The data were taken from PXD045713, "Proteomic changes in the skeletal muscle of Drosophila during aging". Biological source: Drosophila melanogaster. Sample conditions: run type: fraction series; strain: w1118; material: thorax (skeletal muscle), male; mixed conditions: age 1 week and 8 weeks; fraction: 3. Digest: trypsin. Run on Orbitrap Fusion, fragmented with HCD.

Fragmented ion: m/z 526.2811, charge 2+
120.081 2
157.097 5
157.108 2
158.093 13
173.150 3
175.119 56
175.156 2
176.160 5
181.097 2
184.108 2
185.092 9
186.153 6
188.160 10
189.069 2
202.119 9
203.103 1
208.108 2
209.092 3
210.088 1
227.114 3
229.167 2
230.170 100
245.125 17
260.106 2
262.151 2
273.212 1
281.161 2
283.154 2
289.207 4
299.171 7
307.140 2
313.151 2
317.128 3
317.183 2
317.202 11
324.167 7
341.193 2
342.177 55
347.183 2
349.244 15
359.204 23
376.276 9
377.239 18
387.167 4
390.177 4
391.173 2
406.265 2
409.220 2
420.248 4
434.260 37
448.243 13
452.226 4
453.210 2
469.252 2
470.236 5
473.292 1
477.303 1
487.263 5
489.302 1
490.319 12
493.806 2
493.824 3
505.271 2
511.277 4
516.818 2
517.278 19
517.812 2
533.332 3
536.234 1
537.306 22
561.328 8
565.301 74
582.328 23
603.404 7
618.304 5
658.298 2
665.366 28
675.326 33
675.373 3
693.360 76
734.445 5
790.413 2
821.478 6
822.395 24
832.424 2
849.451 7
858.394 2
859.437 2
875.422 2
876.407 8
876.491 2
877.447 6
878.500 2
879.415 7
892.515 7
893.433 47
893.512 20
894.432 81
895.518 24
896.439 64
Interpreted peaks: {"y1": 175.119, "y2": 262.151, "y3": 359.204, "y4": 487.263, "y5": 618.304, "y6": 675.326, "b1": 377.239, "b2": 434.260, "b3": 565.301, "b4": 693.360, "b5": 790.413, "b6": 877.447, "y1-H2O": 157.108, "y1-NH3": 158.093, "y2-NH3": 245.125, "y3-H2O": 341.193, "y3-NH3": 342.177, "y4-H2O": 469.252, "y4-NH3": 470.236, "y6-NH3": 658.298, "b6-H2O": 859.437, "a1": 349.244, "a2": 406.265, "a3": 537.306, "a4": 665.366, "a6": 849.451, "prec-H2O^2+": 517.278, "int(PS-CO)": 157.097, "int(PS)": 185.092, "int(GM)": 189.069, "int(MQ)": 260.106, "int(QPS)": 313.151, "int(GMQ)": 317.128, "immonium F": 120.081, "cleaved tag": 230.170}
Sequence: (tmt)-FGMQPSR
Match probability: 99%
Mods: a TMT 6/10/11-plex tag on the N-terminus
Chemical formula: C43[13C]4H75N12[15N]O12S
Theoretical neutral mass: 1050.5483 Da
Precursor error: -0.7 ppm
Bond coverage: 6 of 6
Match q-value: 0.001
Order taken from the database: none